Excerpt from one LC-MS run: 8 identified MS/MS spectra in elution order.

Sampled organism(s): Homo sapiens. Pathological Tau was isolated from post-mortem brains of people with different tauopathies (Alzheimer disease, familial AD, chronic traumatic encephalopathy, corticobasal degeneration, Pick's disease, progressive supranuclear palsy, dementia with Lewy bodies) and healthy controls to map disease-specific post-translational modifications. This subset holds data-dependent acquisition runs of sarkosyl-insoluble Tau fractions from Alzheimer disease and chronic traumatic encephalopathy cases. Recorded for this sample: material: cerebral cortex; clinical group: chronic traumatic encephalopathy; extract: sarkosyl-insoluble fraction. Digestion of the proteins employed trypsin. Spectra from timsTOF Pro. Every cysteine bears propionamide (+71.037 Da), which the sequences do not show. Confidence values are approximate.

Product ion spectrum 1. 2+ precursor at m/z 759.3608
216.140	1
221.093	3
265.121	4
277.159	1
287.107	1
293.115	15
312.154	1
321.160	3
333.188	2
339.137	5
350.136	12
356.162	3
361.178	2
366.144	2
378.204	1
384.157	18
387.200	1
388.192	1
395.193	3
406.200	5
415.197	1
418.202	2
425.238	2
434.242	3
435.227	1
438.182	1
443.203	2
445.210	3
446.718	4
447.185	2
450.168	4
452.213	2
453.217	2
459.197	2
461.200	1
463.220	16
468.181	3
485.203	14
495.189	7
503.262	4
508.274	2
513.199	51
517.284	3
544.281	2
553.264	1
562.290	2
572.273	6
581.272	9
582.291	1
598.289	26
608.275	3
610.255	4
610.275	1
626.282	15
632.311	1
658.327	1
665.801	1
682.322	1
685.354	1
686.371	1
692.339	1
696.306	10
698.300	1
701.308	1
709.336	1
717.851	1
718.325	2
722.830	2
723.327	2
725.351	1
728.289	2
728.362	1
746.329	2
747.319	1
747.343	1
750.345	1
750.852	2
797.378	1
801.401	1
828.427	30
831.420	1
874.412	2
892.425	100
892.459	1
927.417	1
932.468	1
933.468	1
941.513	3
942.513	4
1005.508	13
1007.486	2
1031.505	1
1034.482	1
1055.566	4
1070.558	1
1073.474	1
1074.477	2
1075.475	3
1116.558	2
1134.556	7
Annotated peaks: y2+ = 321.160, y3+ = 434.242, y4+ = 581.272, y5+ = 696.306, y7+ = 892.425, y7++ = 446.718, y8+ = 1005.508, y8++ = 503.262, y9+ = 1134.556, b2+ = 221.093, b3+ = 384.157, b4+ = 513.199, b5+ = 626.282, b6+ = 723.327, y4-CH4SO+ = 517.284, y5-CH4SO+ = 632.311, y7-CH4SO+ = 828.427, y7-H2O+ = 874.412, y8-CH4SO+ = 941.513, y9-CH4SO+ = 1070.558, y9-H2O+ = 1116.558, b3-H2O+ = 366.144, b4-H2O+ = 495.189, b5-H2O+ = 608.275, a3+ = 356.162, a4+ = 485.203, a5+ = 598.289, precursor-H2O++ = 750.345, precursor-NH3++ = 750.852, internal YE-CO = 265.121, internal YE = 293.115, internal PVD = 312.154, internal GYE = 350.136, internal YEI = 406.200, internal IPVD = 425.238, internal GYEI = 463.220, internal PVDM(ox)L = 572.273
Interpretation: YGYEIPVDM(ox)LCK [99%]
Molecular formula: C68H104N14O21S2 | Calculated monoisotopic mass: 1516.6942 Da | Share of listed intensity explained: 79% | Organism: Homo sapiens | Neutral mass: 1516.707 Da | Order not shown by the fragments: Y1-G2, C11-K12

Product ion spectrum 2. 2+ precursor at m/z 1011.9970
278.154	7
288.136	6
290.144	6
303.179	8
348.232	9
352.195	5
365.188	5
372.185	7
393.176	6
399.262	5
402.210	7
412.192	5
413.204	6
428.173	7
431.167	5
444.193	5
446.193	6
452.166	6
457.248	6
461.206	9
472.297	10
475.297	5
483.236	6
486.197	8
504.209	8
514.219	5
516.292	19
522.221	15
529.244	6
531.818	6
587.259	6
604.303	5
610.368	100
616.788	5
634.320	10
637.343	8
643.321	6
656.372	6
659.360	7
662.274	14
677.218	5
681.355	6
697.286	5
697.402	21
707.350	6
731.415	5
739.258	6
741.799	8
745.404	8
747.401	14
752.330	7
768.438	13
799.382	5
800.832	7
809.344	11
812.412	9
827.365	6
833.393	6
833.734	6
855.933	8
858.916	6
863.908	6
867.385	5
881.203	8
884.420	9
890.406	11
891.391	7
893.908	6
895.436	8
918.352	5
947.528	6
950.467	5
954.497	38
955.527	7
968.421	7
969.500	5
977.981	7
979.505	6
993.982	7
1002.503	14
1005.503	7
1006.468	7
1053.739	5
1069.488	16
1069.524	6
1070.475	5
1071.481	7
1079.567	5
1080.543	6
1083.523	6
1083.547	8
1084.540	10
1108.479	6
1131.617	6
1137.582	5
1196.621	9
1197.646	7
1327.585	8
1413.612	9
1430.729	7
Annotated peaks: y3+ = 303.179, y6+ = 610.368, y7+ = 697.402, y8+ = 768.438, y10+ = 954.497, y11+ = 1083.547, y12+ = 1196.621, y14+ = 1430.729, b4+ = 393.176, b5+ = 522.221, b8+ = 827.365, b10+ = 1069.488, b14+ = 1413.612, y14-NH3++ = 707.350, b3-H2O+ = 288.136, b5-H2O+ = 504.209, b7-H2O+ = 662.274, b8-H2O+ = 809.344, a3+ = 278.154
Interpretation: FSASEASFLEGEASPPLGAR [99%]
Molecular formula: C89H135N23O31 | Calculated monoisotopic mass: 2021.9694 Da | Share of listed intensity explained: 35% | Organism: Homo sapiens | Neutral mass: 2021.979 Da | Order not shown by the fragments: F1-S4, S7-F8, G11-E12, P15-L17, G18-R20

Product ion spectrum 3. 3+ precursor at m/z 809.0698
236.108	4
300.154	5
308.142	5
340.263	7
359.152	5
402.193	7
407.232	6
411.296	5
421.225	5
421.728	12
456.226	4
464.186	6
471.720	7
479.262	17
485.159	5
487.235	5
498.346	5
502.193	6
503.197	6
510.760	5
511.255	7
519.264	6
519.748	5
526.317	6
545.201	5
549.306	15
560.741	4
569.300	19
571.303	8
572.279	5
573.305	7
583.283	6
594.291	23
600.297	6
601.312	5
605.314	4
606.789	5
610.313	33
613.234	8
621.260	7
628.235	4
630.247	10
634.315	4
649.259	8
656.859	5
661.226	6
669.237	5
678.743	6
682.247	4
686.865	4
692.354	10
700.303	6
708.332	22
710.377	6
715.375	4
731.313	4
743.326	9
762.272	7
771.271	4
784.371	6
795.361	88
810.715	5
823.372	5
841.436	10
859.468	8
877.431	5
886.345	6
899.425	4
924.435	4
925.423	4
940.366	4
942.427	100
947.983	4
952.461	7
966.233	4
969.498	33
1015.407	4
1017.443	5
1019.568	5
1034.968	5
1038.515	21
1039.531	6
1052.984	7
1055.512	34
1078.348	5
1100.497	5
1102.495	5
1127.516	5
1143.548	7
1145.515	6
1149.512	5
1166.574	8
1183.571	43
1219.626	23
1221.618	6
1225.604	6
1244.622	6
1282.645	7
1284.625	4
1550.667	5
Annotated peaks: y4+ = 479.262, y5+ = 594.291, y6+ = 708.332, y7+ = 795.361, y8+ = 942.427, y8++ = 471.720, y9+ = 1055.512, y10+ = 1183.571, y11+ = 1282.645, b3+ = 340.263, b4+ = 411.296, b5+ = 526.317, b8+ = 841.436, b9+ = 969.498, b10+ = 1143.548, y8-H2O+ = 924.435, y8-NH3+ = 925.423, y9-H2O++ = 519.264, y9-NH3++ = 519.748, y10-H2O++ = 583.283, y13-NH3++ = 784.371, y18-NH3++ = 1034.968, b7-NH3+ = 710.377, b9-NH3+ = 952.461, b11-NH3+ = 1225.604, internal IAD = 300.154
Interpretation: ILIADSNNQCVQIFSNDGQFK [99%]
Molecular formula: C105H165N29O35S | Calculated monoisotopic mass: 2424.1744 Da | Share of listed intensity explained: 48% | Organism: Homo sapiens | Neutral mass: 2424.188 Da | Order not shown by the fragments: S6-N8, G18-K21

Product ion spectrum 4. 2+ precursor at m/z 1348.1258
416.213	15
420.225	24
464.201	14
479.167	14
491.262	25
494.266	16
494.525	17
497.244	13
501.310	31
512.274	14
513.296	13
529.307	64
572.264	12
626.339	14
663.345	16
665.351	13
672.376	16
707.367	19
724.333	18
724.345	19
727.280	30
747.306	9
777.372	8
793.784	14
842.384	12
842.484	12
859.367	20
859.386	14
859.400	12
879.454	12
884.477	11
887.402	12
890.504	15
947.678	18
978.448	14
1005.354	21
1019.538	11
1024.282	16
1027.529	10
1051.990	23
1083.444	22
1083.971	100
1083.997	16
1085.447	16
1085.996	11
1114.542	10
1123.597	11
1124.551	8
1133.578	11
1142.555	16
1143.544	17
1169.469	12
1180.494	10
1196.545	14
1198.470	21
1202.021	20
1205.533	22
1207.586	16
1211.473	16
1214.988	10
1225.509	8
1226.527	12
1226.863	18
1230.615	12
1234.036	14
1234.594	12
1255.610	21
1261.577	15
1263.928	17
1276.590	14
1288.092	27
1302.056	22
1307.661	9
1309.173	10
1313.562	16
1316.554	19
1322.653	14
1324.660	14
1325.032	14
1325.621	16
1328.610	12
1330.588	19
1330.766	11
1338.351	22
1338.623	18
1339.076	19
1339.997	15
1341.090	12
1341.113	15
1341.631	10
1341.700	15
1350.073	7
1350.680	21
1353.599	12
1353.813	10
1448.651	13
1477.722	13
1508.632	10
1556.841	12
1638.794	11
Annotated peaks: y4+ = 420.225, y5+ = 491.262, y7+ = 663.345, y11+ = 1225.509, y12+ = 1353.599, y14++ = 777.372, y20++ = 1083.971, b4+ = 416.213, b5+ = 529.307, b6+ = 626.339, b10+ = 1027.529, b11+ = 1142.555, y13-H2O+ = 1448.651, b5-NH3+ = 512.274, b11-H2O+ = 1124.551, b13-H2O+ = 1324.660, b13-NH3+ = 1325.621, a5+ = 501.310
Interpretation: SSLQLPAWGSDSLQDSWCTAAGTSR [90%]
Molecular formula: C114H175N33O41S | Calculated monoisotopic mass: 2694.2344 Da | Share of listed intensity explained: 25% | Organism: Homo sapiens | Neutral mass: 2694.237 Da | Order not shown by the fragments: S1-Q4, A7-S10, S12-L13, D15-C18, T19-A20, G22-R25

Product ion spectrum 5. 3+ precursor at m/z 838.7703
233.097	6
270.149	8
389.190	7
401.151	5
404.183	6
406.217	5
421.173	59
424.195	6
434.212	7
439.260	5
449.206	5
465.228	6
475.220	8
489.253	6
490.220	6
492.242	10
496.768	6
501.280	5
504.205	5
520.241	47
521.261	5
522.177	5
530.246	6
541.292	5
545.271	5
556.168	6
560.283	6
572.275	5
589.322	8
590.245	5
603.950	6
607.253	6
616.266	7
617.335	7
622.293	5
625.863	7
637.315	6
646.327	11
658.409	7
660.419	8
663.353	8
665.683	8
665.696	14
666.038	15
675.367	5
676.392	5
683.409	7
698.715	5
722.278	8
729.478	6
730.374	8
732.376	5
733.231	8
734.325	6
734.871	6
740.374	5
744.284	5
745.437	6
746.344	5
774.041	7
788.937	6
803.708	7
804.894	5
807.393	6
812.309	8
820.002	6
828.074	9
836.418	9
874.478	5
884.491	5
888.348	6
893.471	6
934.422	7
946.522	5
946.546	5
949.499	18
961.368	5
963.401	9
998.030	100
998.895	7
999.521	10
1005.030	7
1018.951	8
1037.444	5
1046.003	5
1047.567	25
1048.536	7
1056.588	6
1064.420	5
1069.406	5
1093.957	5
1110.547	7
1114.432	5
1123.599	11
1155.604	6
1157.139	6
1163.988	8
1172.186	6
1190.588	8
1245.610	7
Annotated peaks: y6+ = 658.409, y7+ = 745.437, y8+ = 874.478, y15++ = 836.418, y17++ = 949.499, y18++ = 998.030, y19++ = 1047.567, b4+ = 421.173, b5+ = 520.241, b7+ = 730.374, y11-NH3+ = 1155.604, a5+ = 492.242, internal HTAN = 424.195
Interpretation: DSAFVPLLSCHTANIESPTSILK [90%]
Molecular formula: C111H180N28O36S | Calculated monoisotopic mass: 2513.2836 Da | Share of listed intensity explained: 35% | Organism: Homo sapiens | Neutral mass: 2513.289 Da | Order not shown by the fragments: D1-F4, S9-I15, P18-K23

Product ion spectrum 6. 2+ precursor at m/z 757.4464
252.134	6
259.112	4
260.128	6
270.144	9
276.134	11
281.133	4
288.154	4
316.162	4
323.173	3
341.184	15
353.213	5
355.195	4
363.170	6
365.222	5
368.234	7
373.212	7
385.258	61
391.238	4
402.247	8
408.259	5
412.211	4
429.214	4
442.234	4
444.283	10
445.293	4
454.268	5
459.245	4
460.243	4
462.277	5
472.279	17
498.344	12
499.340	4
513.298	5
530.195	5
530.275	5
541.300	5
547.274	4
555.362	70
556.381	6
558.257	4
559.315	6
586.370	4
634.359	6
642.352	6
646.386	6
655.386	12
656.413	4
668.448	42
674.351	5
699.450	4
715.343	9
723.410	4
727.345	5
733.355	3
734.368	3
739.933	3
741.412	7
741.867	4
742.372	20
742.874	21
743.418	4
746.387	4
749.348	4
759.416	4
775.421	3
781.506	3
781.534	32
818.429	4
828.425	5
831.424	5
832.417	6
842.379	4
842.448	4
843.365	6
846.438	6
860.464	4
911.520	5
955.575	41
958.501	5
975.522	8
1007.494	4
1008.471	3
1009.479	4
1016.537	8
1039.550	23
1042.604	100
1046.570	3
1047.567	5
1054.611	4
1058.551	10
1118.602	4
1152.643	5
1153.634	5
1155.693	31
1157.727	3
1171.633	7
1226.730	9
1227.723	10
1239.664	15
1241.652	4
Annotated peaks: y3+ = 385.258, y4+ = 498.344, y5+ = 555.362, y6+ = 668.448, y7+ = 781.534, y8+ = 955.575, y9+ = 1042.604, y10+ = 1155.693, y11+ = 1226.730, b3+ = 288.154, b5+ = 472.279, b6+ = 559.315, b7+ = 733.355, b8+ = 846.438, b10+ = 1016.537, y3-NH3+ = 368.234, y9-NH3++ = 513.298, y12-H2O++ = 655.386, b3-H2O+ = 270.144, b4-H2O+ = 341.184, b5-H2O+ = 454.268, b6-H2O+ = 541.300, b7-H2O+ = 715.343, b8-H2O+ = 828.425, a5+ = 444.283, y11+ isotope = 1227.723
Interpretation: VSTALSCLLGLPLR [99%]
Molecular formula: C67H120N18O19S | Calculated monoisotopic mass: 1512.8698 Da | Share of listed intensity explained: 56% | Organism: Homo sapiens | Neutral mass: 1512.878 Da | Order not shown by the fragments: V1-T3, P12-R14
Probable second peptide in the scan: FQSISTEFLALMK, 2+, precursor 757.90. Ions: b2+ = 276.134, y3+ = 391.238, y4+ = 462.277, y9+ = 1039.550, y11+ = 1239.664

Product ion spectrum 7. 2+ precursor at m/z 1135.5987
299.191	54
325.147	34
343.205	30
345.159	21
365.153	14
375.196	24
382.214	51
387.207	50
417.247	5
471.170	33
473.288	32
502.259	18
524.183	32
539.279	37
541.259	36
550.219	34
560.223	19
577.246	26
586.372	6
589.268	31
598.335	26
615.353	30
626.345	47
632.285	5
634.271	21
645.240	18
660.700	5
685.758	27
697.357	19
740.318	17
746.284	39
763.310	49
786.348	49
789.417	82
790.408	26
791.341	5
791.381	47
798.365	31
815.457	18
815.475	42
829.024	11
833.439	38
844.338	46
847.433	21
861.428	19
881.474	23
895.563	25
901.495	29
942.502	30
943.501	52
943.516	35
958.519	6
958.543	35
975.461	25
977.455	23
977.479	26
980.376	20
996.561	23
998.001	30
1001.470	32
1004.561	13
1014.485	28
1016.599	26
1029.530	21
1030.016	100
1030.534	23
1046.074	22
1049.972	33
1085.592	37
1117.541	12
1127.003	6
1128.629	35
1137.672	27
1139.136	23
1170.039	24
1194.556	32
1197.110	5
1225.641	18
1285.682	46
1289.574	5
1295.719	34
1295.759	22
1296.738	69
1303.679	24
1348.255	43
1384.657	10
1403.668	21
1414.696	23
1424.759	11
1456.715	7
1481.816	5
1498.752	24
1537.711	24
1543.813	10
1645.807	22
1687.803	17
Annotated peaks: y5+ = 473.288, y6+ = 586.372, y9+ = 815.475, y12+ = 1085.592, y14+ = 1295.759, y15+ = 1424.759, y16+ = 1481.816, y20++ = 942.502, y21++ = 1029.530, b3+ = 387.207, b6+ = 626.345, b9+ = 975.461
Interpretation: LVCPAAYGEPLQAAASALGAAVR [90%]
Molecular formula: C100H164N28O30S | Calculated monoisotopic mass: 2269.1889 Da | Share of listed intensity explained: 12% | Organism: Homo sapiens | Neutral mass: 2269.183 Da | Order not shown by the fragments: L1-V2, P4-A6, P10-L11, Q12-A14, A15-A17, G19-R23

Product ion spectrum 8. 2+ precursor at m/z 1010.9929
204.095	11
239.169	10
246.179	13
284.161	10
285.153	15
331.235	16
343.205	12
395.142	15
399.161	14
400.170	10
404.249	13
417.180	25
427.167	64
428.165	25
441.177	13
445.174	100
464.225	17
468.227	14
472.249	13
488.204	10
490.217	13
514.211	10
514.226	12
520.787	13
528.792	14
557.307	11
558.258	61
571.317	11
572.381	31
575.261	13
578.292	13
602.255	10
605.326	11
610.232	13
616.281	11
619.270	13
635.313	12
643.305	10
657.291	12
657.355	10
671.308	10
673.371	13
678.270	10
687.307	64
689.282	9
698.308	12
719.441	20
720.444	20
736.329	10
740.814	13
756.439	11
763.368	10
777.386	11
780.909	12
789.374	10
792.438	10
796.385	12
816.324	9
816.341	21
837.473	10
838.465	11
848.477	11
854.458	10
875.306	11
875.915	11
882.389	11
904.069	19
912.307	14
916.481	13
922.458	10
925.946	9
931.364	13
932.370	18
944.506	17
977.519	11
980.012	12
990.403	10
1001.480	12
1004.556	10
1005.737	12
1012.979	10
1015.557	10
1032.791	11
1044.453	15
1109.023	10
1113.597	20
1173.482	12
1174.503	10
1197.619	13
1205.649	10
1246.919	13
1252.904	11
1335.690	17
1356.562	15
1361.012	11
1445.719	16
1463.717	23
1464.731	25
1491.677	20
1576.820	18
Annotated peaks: y3+ = 331.235, y5+ = 572.381, y6+ = 719.441, y7+ = 848.477, y8+ = 977.519, y10+ = 1205.649, y12+ = 1463.717, y13+ = 1576.820, b4+ = 445.174, b5+ = 558.258, b6+ = 687.307, b7+ = 816.341, b8+ = 931.364, b9+ = 1044.453, b10+ = 1173.482, y12-H2O+ = 1445.719, b4-H2O+ = 427.167, a4+ = 417.180, y12+ isotope = 1464.731
Interpretation: (pyro)-QM(ox)SVIEEDLEEFQLALK [99%]
Molecular formula: C89H141N19O32S | Calculated monoisotopic mass: 2019.9711 Da | Share of listed intensity explained: 36% | Organism: Homo sapiens | Neutral mass: 2019.971 Da | Order not shown by the fragments: Q1-V4, Q13-L14, A15-K17